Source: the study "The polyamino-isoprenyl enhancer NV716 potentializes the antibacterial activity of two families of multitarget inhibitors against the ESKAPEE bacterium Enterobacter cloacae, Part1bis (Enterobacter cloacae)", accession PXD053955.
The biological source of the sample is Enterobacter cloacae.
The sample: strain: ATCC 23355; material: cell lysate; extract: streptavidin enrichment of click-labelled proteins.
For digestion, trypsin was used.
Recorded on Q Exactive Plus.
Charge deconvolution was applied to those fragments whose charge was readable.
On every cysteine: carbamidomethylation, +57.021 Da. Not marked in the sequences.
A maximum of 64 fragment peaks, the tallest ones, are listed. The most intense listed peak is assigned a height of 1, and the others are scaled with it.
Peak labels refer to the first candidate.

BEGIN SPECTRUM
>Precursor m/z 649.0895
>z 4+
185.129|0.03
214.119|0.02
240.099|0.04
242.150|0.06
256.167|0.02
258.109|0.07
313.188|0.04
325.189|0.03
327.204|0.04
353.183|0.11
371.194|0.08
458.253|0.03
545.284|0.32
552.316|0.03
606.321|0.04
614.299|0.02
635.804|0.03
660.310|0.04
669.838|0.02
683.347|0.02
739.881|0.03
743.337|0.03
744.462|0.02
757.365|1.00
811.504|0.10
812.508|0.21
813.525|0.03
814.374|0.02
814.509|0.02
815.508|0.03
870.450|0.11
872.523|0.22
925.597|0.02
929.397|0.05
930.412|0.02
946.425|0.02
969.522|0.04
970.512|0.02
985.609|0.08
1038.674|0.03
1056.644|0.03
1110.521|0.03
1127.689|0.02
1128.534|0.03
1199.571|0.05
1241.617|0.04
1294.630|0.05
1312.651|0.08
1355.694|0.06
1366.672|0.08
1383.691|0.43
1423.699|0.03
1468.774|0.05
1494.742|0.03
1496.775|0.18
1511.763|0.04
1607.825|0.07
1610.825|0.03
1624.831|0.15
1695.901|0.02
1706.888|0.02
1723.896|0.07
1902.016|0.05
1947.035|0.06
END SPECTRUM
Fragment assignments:
185.13: internal AI
242.15: internal LQ
256.17: internal AIA
313.19: internal ALQ
327.20: internal AIAA
458.25: y(3)
545.28: y(4)
614.30: b(5)
660.31: y(5)
683.35: b(13)-18(2+)
739.88: b(14)-18(2+)
743.34: b(6)
757.37: y(6)
814.37: b(7)
870.45: y(7)
929.40: b(8)
969.52: y(8)
1110.52: b(10)-18
1128.53: b(10)
1241.62: b(11)
1294.63: b(12)-18
1312.65: b(12)
1355.69: a(13)
1366.67: b(13)-17
1383.69: b(13)
1468.77: a(14)
1496.78: b(14)
1607.83: b(15)-17
1624.83: b(15)
1695.90: a(16)
1706.89: b(16)-17
1723.90: b(16)
First choice: QRAEEEADKAIAALQVIPDSPWR, probability 50% / QRAEEEADKAIAAIQVIPDSPWR, probability 50%
Leucine and isoleucine cannot be told apart here.
Precursor neutral mass: 2592.329 Da